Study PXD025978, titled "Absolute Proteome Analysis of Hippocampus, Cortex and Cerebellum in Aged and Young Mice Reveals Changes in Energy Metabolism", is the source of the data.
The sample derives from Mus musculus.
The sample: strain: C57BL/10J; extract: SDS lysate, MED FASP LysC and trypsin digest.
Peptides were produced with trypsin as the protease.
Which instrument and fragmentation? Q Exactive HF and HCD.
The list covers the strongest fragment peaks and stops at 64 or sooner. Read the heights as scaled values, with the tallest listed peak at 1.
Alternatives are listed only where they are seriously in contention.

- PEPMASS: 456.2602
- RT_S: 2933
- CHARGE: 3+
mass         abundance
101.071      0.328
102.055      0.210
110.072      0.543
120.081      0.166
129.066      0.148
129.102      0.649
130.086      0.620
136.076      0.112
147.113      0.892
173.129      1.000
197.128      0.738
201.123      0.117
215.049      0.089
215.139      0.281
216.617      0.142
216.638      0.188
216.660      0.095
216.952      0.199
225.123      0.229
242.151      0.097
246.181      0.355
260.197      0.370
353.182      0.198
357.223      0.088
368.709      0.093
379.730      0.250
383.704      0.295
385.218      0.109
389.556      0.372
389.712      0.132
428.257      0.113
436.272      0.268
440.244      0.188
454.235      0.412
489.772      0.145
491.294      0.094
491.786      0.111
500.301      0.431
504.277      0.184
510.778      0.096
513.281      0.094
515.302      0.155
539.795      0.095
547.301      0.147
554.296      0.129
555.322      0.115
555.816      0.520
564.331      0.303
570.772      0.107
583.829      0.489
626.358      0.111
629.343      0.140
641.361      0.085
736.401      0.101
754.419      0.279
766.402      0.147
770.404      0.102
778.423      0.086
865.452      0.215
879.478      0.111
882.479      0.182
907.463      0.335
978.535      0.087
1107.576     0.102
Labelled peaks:
- y1 +K, 147.11
- y2 +I, 260.20
- y8^2, 515.30
- y9^2 +H, 583.83
- y9^3, 389.56
- b2 +SL, 201.12
- b6^2, 368.71
- b8 +LE, 978.54
- b8^2, 489.77
- b9 +E, 1107.58
- b9^2, 554.30
- y1-H2O, 129.10
- y1-NH3, 130.09
- a2, 173.13
- E immonium, 102.06
- H immonium, 110.07
Leading candidate: SLHERILEEIK (confident)
Modified residues: none
Molecular formula: C60H103N17O19
Monoisotopic mass: 1365.7616 Da
Explained intensity: 39%
From protein: Protein spire homolog 1 (Spire1, Q52KF3)
Residues whose order the peaks leave open: S1-L2, E4-I6, L7-E8